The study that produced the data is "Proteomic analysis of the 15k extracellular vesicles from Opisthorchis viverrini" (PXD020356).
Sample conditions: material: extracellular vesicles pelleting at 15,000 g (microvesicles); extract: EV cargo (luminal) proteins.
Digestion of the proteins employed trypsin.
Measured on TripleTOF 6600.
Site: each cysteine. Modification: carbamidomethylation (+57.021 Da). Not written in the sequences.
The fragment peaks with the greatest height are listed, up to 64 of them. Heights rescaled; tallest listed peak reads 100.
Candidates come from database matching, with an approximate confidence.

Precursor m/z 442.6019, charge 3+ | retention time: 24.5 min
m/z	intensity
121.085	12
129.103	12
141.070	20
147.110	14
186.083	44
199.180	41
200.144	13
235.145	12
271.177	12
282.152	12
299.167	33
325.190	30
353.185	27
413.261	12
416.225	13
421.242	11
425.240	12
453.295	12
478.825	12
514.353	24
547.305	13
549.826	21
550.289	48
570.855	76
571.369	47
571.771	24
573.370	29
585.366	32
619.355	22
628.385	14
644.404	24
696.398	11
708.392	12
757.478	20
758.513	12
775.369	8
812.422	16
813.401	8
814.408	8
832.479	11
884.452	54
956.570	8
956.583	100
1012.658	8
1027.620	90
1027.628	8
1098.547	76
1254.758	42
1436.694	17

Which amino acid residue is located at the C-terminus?
K = lysine.

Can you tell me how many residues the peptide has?
It has 13 residues.

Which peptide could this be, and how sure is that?
1. ANLAAQLAALNKK (prob. 99%)

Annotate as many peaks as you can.
147.110: y1, 186.083: b2, 271.177: a3, 299.167: b3, 353.185: b4-NH3, 570.855: y11++, 573.370: y5, 619.355: y12-NH3++, 644.404: y6, 757.478: y7, 956.583: y9, 1027.628: y10, 1254.758: y12

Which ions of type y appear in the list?
y1, y5, y6, y7, y9, y10, y11 and y12.

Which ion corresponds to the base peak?
Ion y9 is the peak at m/z 956.583: the last 9 residues (AQLAALNKK), charge 1+.

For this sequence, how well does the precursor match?
The calculated value is m/z 442.6015, and the resulting error is +0.9 ppm.